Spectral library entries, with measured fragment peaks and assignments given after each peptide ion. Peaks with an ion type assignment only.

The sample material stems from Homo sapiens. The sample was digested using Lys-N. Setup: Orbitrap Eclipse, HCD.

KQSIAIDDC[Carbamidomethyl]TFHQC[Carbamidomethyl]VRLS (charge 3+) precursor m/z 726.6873
(120.081 22) (b2-H2O++)
(201.123 21) (y2-H2O)
(239.149 39) (b2-H2O)
(240.134 51) (b2-NH3)
(257.161 32) (b2)
(272.159 34) (internal-SIA)
(329.181 20) (internal-QSI)
(375.236 27) (y3)
(450.231 38) (y7++)
(474.304 16) (y4)
(634.334 56) (y5)
(654.302 40) (y10++)
(711.815 31) (y11++)
(712.320 51) (y11++ M+1)
(720.684 17) (precursor-H2O+++)
(721.011 28) (precursor-NH3+++)
(762.389 98) (y6)
(769.328 46) (y12++)
(825.873 55) (y13++)
(852.391 22) (y14-H2O++)
(861.394 81) (y14++)
(899.452 99) (y7)
(917.937 35) (y15++)
(961.442 100) (y16++)
(1016.971 49) (y17-NH3++)
(1025.482 26) (y17++)
(1046.519 41) (y8)
(1147.559 18) (y9)
(1422.630 24) (y11)
(1537.659 50) (y12)
(1650.747 17) (y13)
Certainty: 99%